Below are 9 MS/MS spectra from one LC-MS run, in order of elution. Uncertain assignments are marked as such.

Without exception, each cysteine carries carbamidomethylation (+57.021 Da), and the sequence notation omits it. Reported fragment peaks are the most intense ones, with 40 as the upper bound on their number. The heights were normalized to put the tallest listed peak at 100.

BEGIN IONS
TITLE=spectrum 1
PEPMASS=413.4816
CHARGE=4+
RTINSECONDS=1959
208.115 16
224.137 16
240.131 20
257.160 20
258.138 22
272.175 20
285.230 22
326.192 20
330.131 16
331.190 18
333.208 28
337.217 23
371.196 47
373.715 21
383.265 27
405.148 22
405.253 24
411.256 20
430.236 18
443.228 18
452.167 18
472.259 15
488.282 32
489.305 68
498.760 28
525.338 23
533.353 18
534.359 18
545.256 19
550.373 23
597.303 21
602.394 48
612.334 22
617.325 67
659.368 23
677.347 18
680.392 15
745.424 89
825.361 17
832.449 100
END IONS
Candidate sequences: {"VKDVITYSKEEALR": "probable, 90%"}
Observed mass: 1649.897 Da
Order not shown by the fragments: V1-Y7, E11-R14
Identified fragments: int. EEA 330.13 | y4 488.28 | y5 617.33 | y6 745.42 | y7 832.45

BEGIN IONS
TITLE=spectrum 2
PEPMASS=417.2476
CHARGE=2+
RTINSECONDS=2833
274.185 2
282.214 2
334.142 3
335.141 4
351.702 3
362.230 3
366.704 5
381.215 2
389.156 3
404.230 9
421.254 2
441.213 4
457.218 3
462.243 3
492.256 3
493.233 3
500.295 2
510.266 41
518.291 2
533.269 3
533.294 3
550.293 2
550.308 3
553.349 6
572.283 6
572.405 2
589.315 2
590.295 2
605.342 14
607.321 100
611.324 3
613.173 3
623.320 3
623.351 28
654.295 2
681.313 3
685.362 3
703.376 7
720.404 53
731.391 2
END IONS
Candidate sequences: {"LIGEFVR": "confident, 99%"}
Observed mass: 832.481 Da
Order not shown by the fragments: V6-R7
Identified fragments: y2 274.19 | y6-H2O++ 351.70 | y3-NH3 404.23 | y3 421.25 | y4-NH3 533.27 | y4 550.29 | y5-H2O 589.32 | y5-NH3 590.30 | y5 607.32 | y6-NH3 703.38 | y6 720.40

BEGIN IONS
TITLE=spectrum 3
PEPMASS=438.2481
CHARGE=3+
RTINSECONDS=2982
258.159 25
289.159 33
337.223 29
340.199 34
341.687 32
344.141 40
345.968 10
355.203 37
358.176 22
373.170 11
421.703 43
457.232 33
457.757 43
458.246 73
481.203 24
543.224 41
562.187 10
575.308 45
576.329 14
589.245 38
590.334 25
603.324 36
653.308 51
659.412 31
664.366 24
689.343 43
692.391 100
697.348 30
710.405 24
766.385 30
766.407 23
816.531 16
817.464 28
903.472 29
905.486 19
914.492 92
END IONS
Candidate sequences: {"IWVPKNLEDAK": "probable, 90%"}
Observed mass: 1311.722 Da
Order not shown by the fragments: I1-V3, P4-K5, L7-K11
Identified fragments: y8++ 457.76 | y5 575.31 | y6 689.34 | y8 914.49

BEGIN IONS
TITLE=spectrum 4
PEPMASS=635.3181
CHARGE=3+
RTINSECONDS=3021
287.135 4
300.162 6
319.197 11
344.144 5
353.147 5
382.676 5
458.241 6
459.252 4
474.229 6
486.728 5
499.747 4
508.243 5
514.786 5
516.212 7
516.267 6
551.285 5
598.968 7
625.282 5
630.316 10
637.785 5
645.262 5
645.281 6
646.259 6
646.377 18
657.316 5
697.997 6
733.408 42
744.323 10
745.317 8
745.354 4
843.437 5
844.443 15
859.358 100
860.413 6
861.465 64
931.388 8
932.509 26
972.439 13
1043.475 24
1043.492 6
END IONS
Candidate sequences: {"SQHYEVDIAQSDIVTAK": "confident, 99%"}
Observed mass: 1902.932 Da
Order not shown by the fragments: S1-E5, D12-V14, T15-K17
Identified fragments: int. AQS 287.14 | y3 319.20 | int. EVD 344.14 | y9-NH3++ 458.24 | b8++ 486.73 | y10-NH3++ 514.79 | b5 645.26 | y6 646.38 | y7 733.41 | b6 744.32 | y8-NH3 844.44 | b7 859.36 | y8 861.47 | y9 932.51 | b8 972.44 | b9 1043.48

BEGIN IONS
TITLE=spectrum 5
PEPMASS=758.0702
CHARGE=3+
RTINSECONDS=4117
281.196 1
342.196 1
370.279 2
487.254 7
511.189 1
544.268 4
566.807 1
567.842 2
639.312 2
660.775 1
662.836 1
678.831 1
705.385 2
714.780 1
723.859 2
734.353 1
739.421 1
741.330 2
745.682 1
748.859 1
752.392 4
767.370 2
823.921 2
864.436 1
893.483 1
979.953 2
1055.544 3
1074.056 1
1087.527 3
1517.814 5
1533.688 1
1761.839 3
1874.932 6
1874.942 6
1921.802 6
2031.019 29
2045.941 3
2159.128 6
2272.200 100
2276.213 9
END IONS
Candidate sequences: {"IKGVLDISGIHEFNYVPNEK": "probable, 90%"}
Observed mass: 2271.189 Da
Order not shown by the fragments: G3-V4, G9-F13, N14-V16, P17-K20
Identified fragments: b3-H2O 281.20 | y4 487.25 | b13++ 705.39 | y12++ 723.86 | parent-NH3+++ 752.39 | y13++ 767.37 | y14++ 823.92 | b16++ 893.48 | y15 1761.84 | y16 1874.93 | y18 2031.02 | y19 2159.13 | parent 2272.20

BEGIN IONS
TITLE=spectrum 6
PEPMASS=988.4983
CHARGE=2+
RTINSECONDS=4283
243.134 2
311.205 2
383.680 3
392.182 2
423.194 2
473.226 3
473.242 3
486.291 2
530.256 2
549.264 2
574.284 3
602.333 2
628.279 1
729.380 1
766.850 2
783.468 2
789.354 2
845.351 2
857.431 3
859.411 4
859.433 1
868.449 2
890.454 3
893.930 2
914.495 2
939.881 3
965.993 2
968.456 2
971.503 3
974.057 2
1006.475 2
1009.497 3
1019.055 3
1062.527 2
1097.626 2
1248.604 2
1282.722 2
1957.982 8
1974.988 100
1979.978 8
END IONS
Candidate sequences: {"EIEDKIEIFGDLTPNDK": "probable, 90%"}
Observed mass: 1974.982 Da
Order not shown by the fragments: E1-I2, E3-I6, G10-L12, P14-K17
Identified fragments: b2 243.13 | y4 473.24 | y5 574.28 | b7 857.43 | y8 859.41 | y9 1006.48 | y11 1248.60

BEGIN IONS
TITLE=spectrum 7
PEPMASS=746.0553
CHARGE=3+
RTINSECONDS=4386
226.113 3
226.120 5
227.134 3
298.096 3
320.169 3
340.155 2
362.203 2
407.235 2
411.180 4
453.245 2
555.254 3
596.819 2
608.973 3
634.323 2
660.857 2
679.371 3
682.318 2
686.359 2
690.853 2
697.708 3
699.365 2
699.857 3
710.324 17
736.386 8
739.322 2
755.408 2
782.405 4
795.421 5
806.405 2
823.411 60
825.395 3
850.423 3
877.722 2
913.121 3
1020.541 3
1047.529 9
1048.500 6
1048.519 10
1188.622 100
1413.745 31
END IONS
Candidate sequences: {"CHILDALPQPGGQLSELYPK": "probable, 90%"}
Observed mass: 2235.144 Da
Order not shown by the fragments: C1-H2, L4-A6, P8-Q9, P10-L14, S15-K20
Identified fragments: b2 298.10 | b3 411.18 | int. PGGQL 453.25 | b6 710.32 | y6 736.39 | a7 795.42 | b7 823.41 | b9 1048.52 | y11 1188.62 | y13 1413.75

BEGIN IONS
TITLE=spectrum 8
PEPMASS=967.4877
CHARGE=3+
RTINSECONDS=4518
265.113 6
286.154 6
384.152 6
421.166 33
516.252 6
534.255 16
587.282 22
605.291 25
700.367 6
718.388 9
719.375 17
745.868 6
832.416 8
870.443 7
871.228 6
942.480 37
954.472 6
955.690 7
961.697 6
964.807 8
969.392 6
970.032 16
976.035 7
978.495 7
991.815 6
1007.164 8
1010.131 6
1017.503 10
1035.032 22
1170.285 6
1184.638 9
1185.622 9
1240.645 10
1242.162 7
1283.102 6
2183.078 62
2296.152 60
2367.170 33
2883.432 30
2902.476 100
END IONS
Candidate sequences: {"EYQLAINNAPNALHGGPQGYFNVVWK": "possible, 60%", "something else": "possible, 40%"}
Observed mass: 2899.441 Da
Identified fragments: int. VW 286.15 | b3 421.17 | b4-H2O 516.25 | b4 534.26 | b5-H2O 587.28 | b5 605.29 | b6-H2O 700.37 | b7 832.42 | y17++ 942.48 | b9 1017.50 | y19++ 1035.03 | y23++ 1240.65 | y20 2183.08 | y21 2296.15 | y22 2367.17

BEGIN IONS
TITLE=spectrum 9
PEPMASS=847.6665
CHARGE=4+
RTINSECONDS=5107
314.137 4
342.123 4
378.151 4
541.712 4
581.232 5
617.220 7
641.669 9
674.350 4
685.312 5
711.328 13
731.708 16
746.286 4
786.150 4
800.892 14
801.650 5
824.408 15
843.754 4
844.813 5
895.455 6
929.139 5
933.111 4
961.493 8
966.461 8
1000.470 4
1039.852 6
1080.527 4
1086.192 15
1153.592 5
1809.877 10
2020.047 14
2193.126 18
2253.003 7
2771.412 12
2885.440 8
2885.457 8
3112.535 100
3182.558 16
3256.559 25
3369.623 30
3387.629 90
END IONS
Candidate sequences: {"MGSPEDFGNFITAVIHEGSFDKLASYIDQAK": "probable, 90%"}
Observed mass: 3386.637 Da
Order not shown by the fragments: G2-S3, P4-D6, F7-F10, T12-A13, I15-L23, S25-K31
Identified fragments: int. SPE 314.14 | b6 617.22 | y18+++ 674.35 | y20+++ 731.71 | b7-H2O 746.29 | y7 824.41 | y8 895.46 | y17++ 961.49 | y30+++ 1086.19 | y21++ 1153.59 | y20 2193.13 | y25 2771.41 | y28 3112.54 | y29-NH3 3182.56 | y30 3256.56 | parent 3387.63

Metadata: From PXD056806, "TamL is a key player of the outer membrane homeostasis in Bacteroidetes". The sample was obtained from Flavobacterium johnsoniae. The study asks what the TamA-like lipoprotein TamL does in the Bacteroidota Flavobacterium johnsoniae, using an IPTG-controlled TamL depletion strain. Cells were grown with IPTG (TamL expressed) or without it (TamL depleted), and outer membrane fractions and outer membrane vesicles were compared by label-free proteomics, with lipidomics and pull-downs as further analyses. Digestion protease: trypsin. Note that the instrument was timsTOF Pro.